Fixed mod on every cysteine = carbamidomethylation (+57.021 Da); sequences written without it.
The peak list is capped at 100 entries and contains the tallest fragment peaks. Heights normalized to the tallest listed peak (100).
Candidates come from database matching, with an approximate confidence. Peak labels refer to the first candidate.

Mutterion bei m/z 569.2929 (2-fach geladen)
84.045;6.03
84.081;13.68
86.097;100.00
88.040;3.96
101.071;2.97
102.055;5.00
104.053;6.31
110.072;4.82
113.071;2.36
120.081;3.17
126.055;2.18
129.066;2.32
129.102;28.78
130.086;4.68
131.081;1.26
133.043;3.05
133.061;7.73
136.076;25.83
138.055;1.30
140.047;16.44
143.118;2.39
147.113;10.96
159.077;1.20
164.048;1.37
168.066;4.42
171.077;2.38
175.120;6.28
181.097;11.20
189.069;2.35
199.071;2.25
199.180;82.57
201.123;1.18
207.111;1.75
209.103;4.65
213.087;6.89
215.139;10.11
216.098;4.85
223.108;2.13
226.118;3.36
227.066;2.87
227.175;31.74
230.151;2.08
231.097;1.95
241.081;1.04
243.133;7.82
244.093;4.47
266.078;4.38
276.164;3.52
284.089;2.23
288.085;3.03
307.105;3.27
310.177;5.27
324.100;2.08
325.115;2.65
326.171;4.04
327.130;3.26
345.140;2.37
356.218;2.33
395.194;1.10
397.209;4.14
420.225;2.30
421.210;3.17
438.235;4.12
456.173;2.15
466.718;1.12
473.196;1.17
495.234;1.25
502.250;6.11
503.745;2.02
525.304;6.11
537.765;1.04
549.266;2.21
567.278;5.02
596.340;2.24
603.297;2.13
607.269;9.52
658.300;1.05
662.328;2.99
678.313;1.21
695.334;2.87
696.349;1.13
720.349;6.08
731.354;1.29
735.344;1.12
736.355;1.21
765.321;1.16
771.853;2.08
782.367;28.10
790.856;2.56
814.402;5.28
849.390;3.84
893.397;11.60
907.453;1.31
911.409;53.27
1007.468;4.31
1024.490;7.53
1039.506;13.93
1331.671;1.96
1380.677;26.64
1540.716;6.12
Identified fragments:
- 147.113: y1
- 310.177: y2
- 438.235: y3
- 567.278: y4
- 695.334: y5
- 782.367: y6
- 911.409: y7
- 1024.490: y8
- 227.175: b2
- 356.218: b3
- 129.102: y1-H2O
- 130.086: y1-NH3
- 420.225: y3-H2O
- 421.210: y3-NH3
- 549.266: y4-H2O
- 678.313: y5-NH3
- 893.397: y7-H2O
- 1007.468: y8-NH3
- 503.745: y8-H2O 2+
- 199.180: a2
- 215.139: internal-LE-CO
- 216.098: internal-SQ
- 243.133: internal-LE
- 327.130: internal-ESQ-H2O
- 345.140: internal-ESQ
- 473.196: internal-SQEQ
- 84.045: imm. E-H2O
- 84.081: imm. K-NH3
- 86.097: imm. L/I
- 101.071: imm. Q
- 102.055: imm. E
- 136.076: imm. Y
First choice: LLESQEQYK
Est. probability: 99%
Other possibilities: n/a
Mods: none
Formula: C50H80N12O18
Mass error: -0.1 ppm
Bond coverage: 8 of 8
Organism: Nematostella vectensis
Measured neutral mass: 1136.571 Da
Order not fixed by the main ion series: none

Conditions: Sample source (organism): Nematostella vectensis. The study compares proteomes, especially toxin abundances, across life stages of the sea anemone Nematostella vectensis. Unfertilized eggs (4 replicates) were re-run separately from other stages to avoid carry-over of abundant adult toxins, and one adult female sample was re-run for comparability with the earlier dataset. The proteins were cleaved with trypsin. Measured on Q Exactive. Peaks come from MaxQuant's processed lists, in which most multiply charged fragments are given as 1+.